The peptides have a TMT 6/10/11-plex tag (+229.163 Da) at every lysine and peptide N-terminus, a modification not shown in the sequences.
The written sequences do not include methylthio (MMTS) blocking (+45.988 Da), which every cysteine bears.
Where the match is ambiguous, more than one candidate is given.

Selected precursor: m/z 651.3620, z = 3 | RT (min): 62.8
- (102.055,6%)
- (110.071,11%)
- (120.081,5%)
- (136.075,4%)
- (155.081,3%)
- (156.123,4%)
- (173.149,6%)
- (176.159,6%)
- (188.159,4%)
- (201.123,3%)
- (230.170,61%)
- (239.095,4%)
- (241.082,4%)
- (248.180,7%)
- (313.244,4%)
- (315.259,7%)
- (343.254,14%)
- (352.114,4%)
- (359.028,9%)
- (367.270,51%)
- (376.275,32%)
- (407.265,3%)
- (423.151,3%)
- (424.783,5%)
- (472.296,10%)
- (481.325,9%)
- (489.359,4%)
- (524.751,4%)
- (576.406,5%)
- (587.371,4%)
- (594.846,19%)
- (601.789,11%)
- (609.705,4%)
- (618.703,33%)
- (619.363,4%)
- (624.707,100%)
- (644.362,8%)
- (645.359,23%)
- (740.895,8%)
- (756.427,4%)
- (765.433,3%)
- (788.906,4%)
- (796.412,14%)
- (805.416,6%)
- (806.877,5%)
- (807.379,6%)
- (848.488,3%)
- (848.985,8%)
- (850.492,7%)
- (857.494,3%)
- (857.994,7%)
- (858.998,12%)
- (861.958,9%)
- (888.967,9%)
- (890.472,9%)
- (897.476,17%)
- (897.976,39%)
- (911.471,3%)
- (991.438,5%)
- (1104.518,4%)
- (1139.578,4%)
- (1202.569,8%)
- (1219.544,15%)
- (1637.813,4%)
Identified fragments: y1 +K 376.275, y2^2 +K 367.270, y3^2 +D 424.783, y4^2 +L 481.325, y7^2 +FY[Phospho]E 740.895, y8^2 +E 805.416, b1 +I 343.254, b2 +E 472.296, b3 +F 619.363, b5 +Y[Phospho]E 991.438, b6 +L 1104.518, b7 +D 1219.544, b8^2 +K 788.906, y8-18^2 796.412, a1 315.259, p-98^3 618.703, p-18^3 645.359, immonium E 102.055, immonium F 120.081, immonium Y 136.075, intact tag 230.170
Interpretation: IEFY[Phospho]ELDKK (prob. 99%)
Elemental formula: C80[13C]12H146N14[15N]3O26P; Theoretical neutral mass: 1951.0676 Da; Bond coverage: 7 of 8; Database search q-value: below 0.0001; From protein: Phosphomannomutase 2 (Pmm2, Q9Z2M7); Neutral mass: 1951.064 Da; Order not shown by the fragments: Y4-E5

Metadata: The sample was taken from Mus musculus. Conditions of this sample: strain: C57BL/6J; material: quadriceps muscle; extract: TiO2 phosphopeptide enrichment (acetyl-lysine flow-through); sex: female; mixed groups: young, aged, aged + Corylin, pooled reference. The digestion used trypsin. Instrument for these spectra: Orbitrap Fusion Lumos.